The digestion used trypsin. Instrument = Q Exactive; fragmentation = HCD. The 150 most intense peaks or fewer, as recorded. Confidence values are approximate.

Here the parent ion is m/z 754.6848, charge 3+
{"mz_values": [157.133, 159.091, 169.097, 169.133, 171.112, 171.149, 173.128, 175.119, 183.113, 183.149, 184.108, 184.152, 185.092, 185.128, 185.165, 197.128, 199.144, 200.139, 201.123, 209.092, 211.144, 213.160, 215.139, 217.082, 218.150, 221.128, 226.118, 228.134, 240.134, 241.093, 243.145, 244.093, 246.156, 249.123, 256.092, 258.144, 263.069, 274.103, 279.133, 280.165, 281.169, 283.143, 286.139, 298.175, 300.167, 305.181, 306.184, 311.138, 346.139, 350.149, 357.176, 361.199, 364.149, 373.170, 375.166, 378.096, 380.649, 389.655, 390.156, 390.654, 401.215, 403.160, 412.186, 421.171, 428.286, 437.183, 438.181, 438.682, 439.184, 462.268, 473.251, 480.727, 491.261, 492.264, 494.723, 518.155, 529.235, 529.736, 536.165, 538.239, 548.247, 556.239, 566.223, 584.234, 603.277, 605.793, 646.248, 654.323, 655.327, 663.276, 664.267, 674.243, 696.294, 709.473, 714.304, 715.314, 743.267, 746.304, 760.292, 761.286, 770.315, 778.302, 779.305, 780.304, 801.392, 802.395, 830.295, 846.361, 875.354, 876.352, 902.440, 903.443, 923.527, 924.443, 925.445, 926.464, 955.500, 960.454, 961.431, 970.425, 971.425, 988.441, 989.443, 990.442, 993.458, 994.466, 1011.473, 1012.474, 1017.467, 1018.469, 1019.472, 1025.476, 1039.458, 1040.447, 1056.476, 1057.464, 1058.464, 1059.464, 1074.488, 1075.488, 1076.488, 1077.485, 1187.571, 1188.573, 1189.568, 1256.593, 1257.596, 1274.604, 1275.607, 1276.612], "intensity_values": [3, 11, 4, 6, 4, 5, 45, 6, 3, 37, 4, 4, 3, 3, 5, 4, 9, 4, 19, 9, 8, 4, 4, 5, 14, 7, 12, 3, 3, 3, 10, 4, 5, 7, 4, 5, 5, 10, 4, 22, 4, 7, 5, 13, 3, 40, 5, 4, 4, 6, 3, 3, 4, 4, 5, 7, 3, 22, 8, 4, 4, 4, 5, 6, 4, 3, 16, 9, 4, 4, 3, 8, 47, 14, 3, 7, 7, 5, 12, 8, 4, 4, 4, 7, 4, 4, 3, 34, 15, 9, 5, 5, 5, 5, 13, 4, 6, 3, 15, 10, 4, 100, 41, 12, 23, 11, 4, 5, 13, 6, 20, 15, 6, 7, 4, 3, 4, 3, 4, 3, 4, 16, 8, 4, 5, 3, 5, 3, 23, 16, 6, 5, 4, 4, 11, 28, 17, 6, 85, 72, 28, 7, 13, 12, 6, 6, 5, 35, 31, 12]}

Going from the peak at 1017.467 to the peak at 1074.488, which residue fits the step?
The peaks are 57.021 apart, matching glycine (G) with residue mass 57.021.

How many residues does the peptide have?
20 residues.

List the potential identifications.
NKGTM[Oxidation]DDPISIGDTFYWSAK
Confidence in the match: very strong

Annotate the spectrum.
y2 (218.150), y3 (305.181), y4 (491.261), y5 (654.323), y6 (801.392), y7 (902.440), y8 (1017.467), y9 (1074.488), y10 (1187.571), y11 (1274.604), b2 (243.145), b3 (300.167), b4 (401.215), b5 (548.247), b6 (663.276), b7 (778.302), b7^2 (389.655), b8 (875.354), b8^2 (438.181), b9 (988.441), b9^2 (494.723), b10^2 (538.239), y2-18 (200.139), y2-17 (201.123), y4-18 (473.251), y9-18 (1056.476), y11-18 (1256.593), b2-17 (226.118), b6-17 (646.248), b7-64 (714.304), b7-18 (760.292), b7-18^2 (380.649), b9-64 (924.443), b9-18 (970.425), b10-64 (1011.473), b10-18 (1057.464), b10-18^2 (529.235), int IG (171.112), int PI-28 (183.149), int PI (211.144), int DT (217.082), int TF-28 (221.128), int SIG-18 (240.134), int TF (249.123), int GDT-18 (256.092), int SIG (258.144), int M[Oxidation]D (263.069), int GDT (274.103), int PIS-18 (280.165), int FY-28 (283.143), int IGD (286.139), int PIS (298.175), int FY (311.138), int DTF-18 (346.139), int YW (350.149), int DTF (364.149), int SIGD (373.170), int M[Oxidation]DD (378.096), int TFY (412.186), int GDTF (421.171), int YWS (437.183), imm(W) (159.091), int PI-28 iso1 (184.152), int PIS-18 iso1 (281.169), y3 iso1 (306.184), b7^2 iso1 (390.156), b8^2 iso1 (438.682), b8^2 iso2 (439.184), y4 iso1 (492.264), b10-18^2 iso1 (529.736), y5 iso1 (655.327), b7 iso1 (779.305), b7 iso2 (780.304), y6 iso1 (802.395), b8 iso1 (876.352), y7 iso1 (903.443), b9-64 iso1 (925.445), b9 iso1 (989.443), b9 iso2 (990.442), b10-64 iso1 (1012.474), y8 iso1 (1018.469), y8 iso2 (1019.472), b10-18 iso1 (1058.464), b10-18 iso2 (1059.464), y9 iso1 (1075.488), y9 iso2 (1076.488), y9 iso3 (1077.485), y10 iso1 (1188.573), y10 iso2 (1189.568), y11-18 iso1 (1257.596), y11 iso1 (1275.607), y11 iso2 (1276.612)